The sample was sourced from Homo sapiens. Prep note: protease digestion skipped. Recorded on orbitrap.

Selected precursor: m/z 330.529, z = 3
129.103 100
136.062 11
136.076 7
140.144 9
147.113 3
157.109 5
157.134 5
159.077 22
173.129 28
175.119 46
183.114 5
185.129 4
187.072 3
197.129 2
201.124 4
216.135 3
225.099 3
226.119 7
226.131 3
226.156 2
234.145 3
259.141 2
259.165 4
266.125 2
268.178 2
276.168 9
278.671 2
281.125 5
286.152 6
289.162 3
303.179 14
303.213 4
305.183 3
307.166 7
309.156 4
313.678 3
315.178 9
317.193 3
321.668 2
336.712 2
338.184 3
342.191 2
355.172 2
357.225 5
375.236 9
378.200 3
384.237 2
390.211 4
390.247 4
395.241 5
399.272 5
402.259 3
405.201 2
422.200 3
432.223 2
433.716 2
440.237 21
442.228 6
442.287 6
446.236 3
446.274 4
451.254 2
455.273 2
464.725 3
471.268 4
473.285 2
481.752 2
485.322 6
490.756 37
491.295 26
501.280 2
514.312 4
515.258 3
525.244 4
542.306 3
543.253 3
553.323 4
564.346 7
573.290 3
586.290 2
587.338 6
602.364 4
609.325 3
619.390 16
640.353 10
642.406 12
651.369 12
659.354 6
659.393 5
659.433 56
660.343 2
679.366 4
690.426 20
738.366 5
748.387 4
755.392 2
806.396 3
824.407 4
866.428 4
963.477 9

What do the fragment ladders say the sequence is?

The precursor at m/z 330.529, charge 3+, has a neutral mass of 988.565 Da.

Take water plus a proton (19.018) as the start and read the y series from the C-terminus:
y1 175.119: +156.101 = R
y2 303.213: +128.094 = K
y3 390.247: +87.034 = S
y4 491.295: +101.048 = T
y5 619.390: +128.095 = K
y6 690.426: +71.036 = A
Step from the final y ion to the whole peptide (MH+): 299.15 = a gap that could be L/I + W

Result: <299.15>AKTSKR, incomplete where a mass is shown.

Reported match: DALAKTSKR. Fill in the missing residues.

DAL weighs 299.148, for the gap of 299.15.
Peptide mass: 988.567 Da (calculated).

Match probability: 0.99
Fragment annotation: y1-H2O 157.109, a2 159.077, y1 175.119, b2 187.072, y2 303.213, y6-H2O++ 336.712, y3 390.247, y7++ 402.259, y4-H2O 473.285, y4 491.295, y5-NH3 602.364, y5 619.390, y6 690.426